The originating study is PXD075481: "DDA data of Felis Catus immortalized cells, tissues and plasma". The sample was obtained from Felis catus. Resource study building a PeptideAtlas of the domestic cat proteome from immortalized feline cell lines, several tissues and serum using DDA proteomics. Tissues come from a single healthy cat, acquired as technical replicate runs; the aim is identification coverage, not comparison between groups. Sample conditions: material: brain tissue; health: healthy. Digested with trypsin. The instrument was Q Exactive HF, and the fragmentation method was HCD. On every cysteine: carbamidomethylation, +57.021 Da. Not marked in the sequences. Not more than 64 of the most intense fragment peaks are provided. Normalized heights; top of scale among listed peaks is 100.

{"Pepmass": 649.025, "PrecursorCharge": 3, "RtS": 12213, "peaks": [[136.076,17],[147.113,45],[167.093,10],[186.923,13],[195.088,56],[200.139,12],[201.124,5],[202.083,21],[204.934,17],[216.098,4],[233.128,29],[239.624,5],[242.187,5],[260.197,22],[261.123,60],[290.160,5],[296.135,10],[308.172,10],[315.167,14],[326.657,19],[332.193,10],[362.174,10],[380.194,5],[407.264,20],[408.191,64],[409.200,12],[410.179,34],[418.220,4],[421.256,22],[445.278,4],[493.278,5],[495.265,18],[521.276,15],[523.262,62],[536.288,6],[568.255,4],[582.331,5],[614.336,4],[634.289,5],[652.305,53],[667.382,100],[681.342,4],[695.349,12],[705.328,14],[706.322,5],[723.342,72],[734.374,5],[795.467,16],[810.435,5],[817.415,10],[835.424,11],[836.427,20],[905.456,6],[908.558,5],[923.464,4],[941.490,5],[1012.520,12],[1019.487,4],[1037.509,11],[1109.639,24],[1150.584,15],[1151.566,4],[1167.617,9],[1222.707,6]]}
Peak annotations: y1 +K 147.113, y2 +L 260.197, y3 +F 407.264, y5 +PY 667.382, y6 +K 795.467, y7 +L 908.558, y9 +SN 1109.639, y10 +I 1222.707, b2 +HG 195.088, b3 +T 296.135, b4 +N 410.179, b5 +I 523.262, b6 +E 652.305, b6++ 326.657, b7 +A 723.342, b7++ 362.174, b8 +I 836.427, b9 +S 923.464, b10 +N 1037.509, b11 +L 1150.584, y2-H2O 242.187, b6-H2O 634.289, b7-H2O 705.328, b7-NH3 706.322, b9-H2O 905.456, b10-H2O 1019.487, a2 167.093, a5 495.265, a7 695.349, int IS 201.124, int SN 202.083, int TN 216.098, int PY-CO 233.128, int PY 261.123, int ISN 315.167, int PYF 408.191, int PYFL 521.276, int KPYF 536.288, immonium Y 136.076
Top hit: HGTNIEAISNLKPYFLK
Posterior probability: 0.99
Also possible: nothing close
Modified residues: none | Calculated mass: 1944.0469 Da | Share of listed intensity explained: 82% | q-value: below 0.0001 | Neutral mass: 1944.053 Da | Order not fixed by the main ion series: H1-G2, P13-Y14
Likely interfering peptide: HGLLPSETVAMVEHINAK, charge 3, m/z 649.35; its peaks: b3 308.172, y3 332.193, b4 421.256, y4 445.278, y5 582.331, y8 941.490, y9 1012.520